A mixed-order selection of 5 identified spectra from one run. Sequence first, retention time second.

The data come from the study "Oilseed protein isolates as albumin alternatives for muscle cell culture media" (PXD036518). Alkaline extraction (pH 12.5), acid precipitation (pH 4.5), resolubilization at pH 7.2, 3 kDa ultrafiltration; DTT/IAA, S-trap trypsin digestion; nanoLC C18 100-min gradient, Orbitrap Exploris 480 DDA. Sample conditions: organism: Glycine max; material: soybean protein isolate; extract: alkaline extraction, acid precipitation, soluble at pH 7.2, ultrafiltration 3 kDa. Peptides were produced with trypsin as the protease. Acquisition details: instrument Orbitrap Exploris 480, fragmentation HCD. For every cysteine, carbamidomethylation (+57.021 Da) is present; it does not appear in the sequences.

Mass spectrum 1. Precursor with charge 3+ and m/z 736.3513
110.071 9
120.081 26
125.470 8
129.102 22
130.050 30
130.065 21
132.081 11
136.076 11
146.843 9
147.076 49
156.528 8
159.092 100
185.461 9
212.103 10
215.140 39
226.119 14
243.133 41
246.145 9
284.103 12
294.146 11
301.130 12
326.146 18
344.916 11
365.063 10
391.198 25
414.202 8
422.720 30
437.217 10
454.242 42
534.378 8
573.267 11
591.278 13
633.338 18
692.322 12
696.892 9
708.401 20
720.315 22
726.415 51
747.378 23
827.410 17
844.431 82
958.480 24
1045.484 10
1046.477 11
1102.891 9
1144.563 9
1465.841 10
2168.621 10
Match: IESEGGFIETWNPNNKPFQ
Conf.: 0.99
Peak assignments: 120.081 F immonium; 130.050 y1-NH3; 147.076 y1; 159.092 W immonium; 212.103 NP internal; 215.140 a2; 243.133 b2; 294.146 y2; 301.130 WN internal; 326.146 NPN internal; 391.198 y3; 414.202 y7-NH3(2+); 422.720 y7(2+); 454.242 PNNK internal; 633.338 y5; 692.322 a7; 720.315 b7; 747.378 y6; 827.410 y7-NH3; 844.431 y7; 958.480 y8; 1045.484 b10-H2O; 1144.563 y9
tR = 56.1 min

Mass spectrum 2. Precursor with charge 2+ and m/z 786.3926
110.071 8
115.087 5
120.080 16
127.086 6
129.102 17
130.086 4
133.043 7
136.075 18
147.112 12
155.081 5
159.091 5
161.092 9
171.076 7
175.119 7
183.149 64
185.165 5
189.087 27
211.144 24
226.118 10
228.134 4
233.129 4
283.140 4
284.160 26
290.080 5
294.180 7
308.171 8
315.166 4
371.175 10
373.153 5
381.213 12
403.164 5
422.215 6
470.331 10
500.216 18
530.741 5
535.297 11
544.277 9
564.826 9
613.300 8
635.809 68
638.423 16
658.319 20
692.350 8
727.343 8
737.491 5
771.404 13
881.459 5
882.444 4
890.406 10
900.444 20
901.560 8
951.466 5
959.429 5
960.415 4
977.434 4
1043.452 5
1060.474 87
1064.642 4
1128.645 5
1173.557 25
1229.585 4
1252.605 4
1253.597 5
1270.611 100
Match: TSIPICEINYSFK
Conf.: 0.99
Peak assignments: 120.080 F immonium; 129.102 y1-H2O; 130.086 y1-NH3; 133.043 C(cam) immonium; 136.075 Y immonium; 147.112 y1; 161.092 a2; 171.076 b2-H2O; 183.149 IP-CO internal; 189.087 b2; 211.144 IP internal; 228.134 IN internal; 284.160 b3-H2O; 290.080 CE internal; 294.180 y2; 371.175 PIC internal; 381.213 y3; 403.164 ICE internal; 500.216 PICE internal; 530.741 y8(2+); 544.277 y4; 613.300 PICEI internal; 635.809 y10(2+); 658.319 y5; 692.350 y11(2+); 727.343 PICEIN internal; 771.404 y6; 900.444 y7; 1043.452 y8-NH3; 1060.474 y8; 1173.557 y9; 1252.605 y10-H2O; 1270.611 y10
tR = 53.5 min

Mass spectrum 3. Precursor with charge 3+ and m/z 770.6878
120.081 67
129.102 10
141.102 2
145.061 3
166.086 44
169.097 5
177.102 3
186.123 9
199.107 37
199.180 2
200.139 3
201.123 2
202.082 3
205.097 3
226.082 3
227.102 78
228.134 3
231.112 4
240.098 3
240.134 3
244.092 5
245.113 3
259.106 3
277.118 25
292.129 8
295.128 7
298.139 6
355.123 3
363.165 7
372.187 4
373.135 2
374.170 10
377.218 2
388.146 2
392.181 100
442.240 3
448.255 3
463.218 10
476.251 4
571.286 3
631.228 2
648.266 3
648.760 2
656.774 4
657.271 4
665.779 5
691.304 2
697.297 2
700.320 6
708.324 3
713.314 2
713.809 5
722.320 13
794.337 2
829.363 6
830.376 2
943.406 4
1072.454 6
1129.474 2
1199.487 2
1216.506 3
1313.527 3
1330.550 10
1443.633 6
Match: GKQQEEENEGSNILSGFAPEF
Conf.: 0.99
Peak assignments: 120.081 F immonium; 145.061 GS internal; 166.086 y1; 169.097 b2-NH3; 177.102 GF-CO internal; 186.123 b2; 199.107 PE-CO internal; 200.139 NI-CO internal; 201.123 LS internal; 202.082 SN internal; 205.097 GF internal; 226.082 EN-H2O internal; 227.102 PE internal; 228.134 NI internal; 244.092 EN internal; 277.118 y2-H2O; 292.129 SGF internal; 295.128 y2; 298.139 APE internal; 355.123 EEN-H2O internal; 363.165 SGFA internal; 372.187 GSNI internal; 373.135 EEN internal; 374.170 y3-H2O; 388.146 NEGS internal; 392.181 y3; 442.240 b4; 463.218 y4; 571.286 b5; 656.774 b12-H2O(2+); 657.271 b12-NH3(2+); 665.779 b12(2+); 700.320 b6; 713.314 b13-H2O(2+); 713.809 b13-NH3(2+); 722.320 b13(2+); 829.363 b7; 943.406 b8; 1072.454 b9; 1129.474 b10; 1199.487 b11-NH3; 1216.506 b11; 1313.527 b12-NH3; 1330.550 b12; 1443.633 b13
tR = 60.1 min

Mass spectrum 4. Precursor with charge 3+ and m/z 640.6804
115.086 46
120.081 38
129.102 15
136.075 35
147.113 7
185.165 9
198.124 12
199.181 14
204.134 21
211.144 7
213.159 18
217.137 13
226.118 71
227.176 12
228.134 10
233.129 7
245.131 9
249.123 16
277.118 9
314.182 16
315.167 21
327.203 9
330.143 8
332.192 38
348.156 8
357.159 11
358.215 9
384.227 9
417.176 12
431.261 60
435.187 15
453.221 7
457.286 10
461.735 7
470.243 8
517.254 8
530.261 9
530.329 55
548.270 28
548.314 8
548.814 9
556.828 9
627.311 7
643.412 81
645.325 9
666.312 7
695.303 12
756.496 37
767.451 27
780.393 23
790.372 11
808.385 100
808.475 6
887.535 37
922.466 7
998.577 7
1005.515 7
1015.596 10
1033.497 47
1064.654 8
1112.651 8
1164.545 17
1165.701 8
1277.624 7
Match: LPSYSPYPQMIIVVQGK
Conf.: 0.98
Peak assignments: 129.102 y1-H2O; 136.075 Y immonium; 147.113 y1; 185.165 IV-CO internal; 198.124 PQ-CO internal; 199.181 II-CO internal; 204.134 y2; 211.144 b2; 213.159 IV internal; 217.137 MI-CO internal; 226.118 PQ internal; 227.176 II internal; 228.134 VQ internal; 245.131 MI internal; 314.182 y3-H2O; 315.167 y3-NH3; 327.203 VVQ internal; 330.143 PSY-H2O internal; 332.192 y3; 348.156 PSY internal; 357.159 PQM internal; 358.215 MII internal; 384.227 VVQG internal; 431.261 y4; 435.187 PSYS internal; 457.286 MIIV internal; 470.243 PQMI internal; 530.261 b5-H2O; 530.329 y5; 548.270 b5; 548.314 y10-NH3(2+); 548.814 y10-NH3(2+) M+1; 556.828 y10(2+); 627.311 b6-H2O; 643.412 y6; 645.325 b6; 695.303 PSYSPY internal; 756.496 y7; 780.393 a7; 790.372 b7-H2O; 808.385 b7; 887.535 y8; 998.577 y9-NH3; 1015.596 y9; 1033.497 b9; 1112.651 y10; 1164.545 b10; 1277.624 b11
tR = 58.2 min

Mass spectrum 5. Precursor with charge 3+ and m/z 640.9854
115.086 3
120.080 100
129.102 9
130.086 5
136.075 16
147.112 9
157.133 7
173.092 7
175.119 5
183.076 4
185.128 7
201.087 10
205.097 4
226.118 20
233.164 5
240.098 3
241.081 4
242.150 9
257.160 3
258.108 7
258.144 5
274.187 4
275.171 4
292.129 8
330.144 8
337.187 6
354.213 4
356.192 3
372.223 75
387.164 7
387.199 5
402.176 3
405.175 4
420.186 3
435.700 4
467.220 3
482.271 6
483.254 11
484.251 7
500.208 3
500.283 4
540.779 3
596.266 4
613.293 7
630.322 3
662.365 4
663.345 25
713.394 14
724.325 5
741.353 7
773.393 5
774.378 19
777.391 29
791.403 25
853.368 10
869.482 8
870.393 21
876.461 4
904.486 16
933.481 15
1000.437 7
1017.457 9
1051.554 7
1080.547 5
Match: LAGNQEQEFLQYQPQK
Conf.: 0.99
Peak assignments: 120.080 F immonium; 129.102 y1-H2O; 130.086 y1-NH3; 136.075 Y immonium; 147.112 y1; 157.133 a2; 185.128 b2; 226.118 QP internal; 240.098 QE-H2O internal; 242.150 b3; 257.160 y2-H2O; 258.108 QE internal; 258.144 y2-NH3; 275.171 y2; 292.129 QY internal; 354.213 y3-H2O; 356.192 b4; 372.223 y3; 387.164 QEF-H2O internal; 405.175 QEF internal; 420.186 QYQ internal; 467.220 b5-NH3; 482.271 y4-H2O; 483.254 y4-NH3; 484.251 b5; 500.208 NQEQ internal; 500.283 y4; 596.266 b6-NH3; 613.293 b6; 663.345 y5; 724.325 b7-NH3; 741.353 b7; 774.378 y6-NH3; 791.403 y6; 853.368 b8-NH3; 870.393 b8; 904.486 y7; 1000.437 b9-NH3; 1017.457 b9; 1051.554 y8
tR = 45.7 min